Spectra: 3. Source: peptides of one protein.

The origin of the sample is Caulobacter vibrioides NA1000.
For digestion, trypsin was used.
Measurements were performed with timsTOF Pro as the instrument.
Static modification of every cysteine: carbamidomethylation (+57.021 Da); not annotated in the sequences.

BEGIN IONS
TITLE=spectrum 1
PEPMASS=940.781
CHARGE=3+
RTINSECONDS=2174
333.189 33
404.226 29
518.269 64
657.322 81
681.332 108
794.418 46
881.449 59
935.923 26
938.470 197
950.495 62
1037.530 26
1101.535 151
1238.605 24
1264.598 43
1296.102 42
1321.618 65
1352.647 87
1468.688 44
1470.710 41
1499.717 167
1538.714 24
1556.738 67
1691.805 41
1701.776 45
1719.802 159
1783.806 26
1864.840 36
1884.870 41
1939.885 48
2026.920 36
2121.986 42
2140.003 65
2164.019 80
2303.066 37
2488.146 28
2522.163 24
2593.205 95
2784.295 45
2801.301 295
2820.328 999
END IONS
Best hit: NIADKDPPVSSNNFGYYGSLYNATGR
Reliability: 99%
Assigned peaks: 333.189 is y3 | 404.226 is y4 | 518.269 is y5 | 681.332 is y6 | 794.418 is y7 | 881.449 is y8 | 938.470 is y9 | 1101.535 is y10 | 1264.598 is y11 | 1321.618 is y12 | 1468.688 is y13 | 1783.806 is y16 | 935.923 is y17++ | 2164.019 is y20 | 2522.163 is y23 | 2593.205 is y24 | 657.322 is b6 | 950.495 is b9 | 1037.530 is b10 | 1238.605 is b12 | 1352.647 is b13 | 1499.717 is b14 | 1556.738 is b15 | 1719.802 is b16 | 1939.885 is b18 | 2026.920 is b19 | 2140.003 is b20 | 2303.066 is b21 | 2488.146 is b23 | 1538.714 is b15-H2O | 1701.776 is b16-H2O | 1864.840 is b17-H2O | 2121.986 is b20-H2O | 1691.805 is a16 | 2820.328 is parent

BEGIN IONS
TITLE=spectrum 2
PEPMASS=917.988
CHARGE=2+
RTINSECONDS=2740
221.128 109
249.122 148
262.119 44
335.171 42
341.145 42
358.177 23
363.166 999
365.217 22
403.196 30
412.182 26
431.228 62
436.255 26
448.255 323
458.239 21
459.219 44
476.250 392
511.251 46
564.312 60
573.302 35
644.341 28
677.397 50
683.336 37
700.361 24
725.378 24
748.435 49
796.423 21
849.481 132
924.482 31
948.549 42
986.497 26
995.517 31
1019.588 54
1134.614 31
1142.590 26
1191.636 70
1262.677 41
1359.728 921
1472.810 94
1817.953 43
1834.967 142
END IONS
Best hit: TFNIPAGDAVTALQAFAK
Reliability: 99%
Assigned peaks: 365.217 is y3 | 436.255 is y4 | 564.312 is y5 | 677.397 is y6 | 748.435 is y7 | 849.481 is y8 | 948.549 is y9 | 1019.588 is y10 | 1134.614 is y11 | 1191.636 is y12 | 1262.677 is y13 | 1359.728 is y14 | 1472.810 is y15 | 249.122 is b2 | 363.166 is b3 | 476.250 is b4 | 573.302 is b5 | 644.341 is b6 | 986.497 is b10 | 458.239 is b4-H2O | 459.219 is b4-NH3 | 221.128 is a2 | 335.171 is a3 | 448.255 is a4 | 1834.967 is parent | 262.119 is FN internal | 341.145 is PAGD internal | 412.182 is PAGDA internal | 511.251 is PAGDAV internal

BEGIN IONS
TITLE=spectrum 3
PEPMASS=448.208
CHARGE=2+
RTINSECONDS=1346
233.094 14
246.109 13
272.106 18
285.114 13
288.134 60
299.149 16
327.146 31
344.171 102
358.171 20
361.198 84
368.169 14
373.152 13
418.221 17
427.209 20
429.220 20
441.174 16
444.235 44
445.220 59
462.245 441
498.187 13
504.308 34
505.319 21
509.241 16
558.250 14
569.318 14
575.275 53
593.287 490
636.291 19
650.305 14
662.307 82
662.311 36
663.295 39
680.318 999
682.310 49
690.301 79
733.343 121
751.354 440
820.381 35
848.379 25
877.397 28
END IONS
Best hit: GSASMTWR
Reliability: 99%
Assigned peaks: 361.198 is y2 | 462.245 is y3 | 593.287 is y4 | 680.318 is y5 | 751.354 is y6 | 344.171 is y2-NH3 | 444.235 is y3-H2O | 445.220 is y3-NH3 | 575.275 is y4-H2O | 662.307 is y5-H2O | 663.295 is y5-NH3 | 733.343 is y6-H2O | 820.381 is y7-H2O | 233.094 is MT internal | 246.109 is SAS internal | 288.134 is TW internal

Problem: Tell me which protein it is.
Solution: TonB-dependent outer membrane receptor (CCNA_01034, A0A0H3C8G9).

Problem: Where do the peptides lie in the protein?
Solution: TFNIPAGDAVTALQAFAK (35-52), GSASMTWR (991-998), NIADKDPPVSSNNFGYYGSLYNATGR (1059-1084).

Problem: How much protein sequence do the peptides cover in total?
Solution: Covered residues: 52/1094 (5%).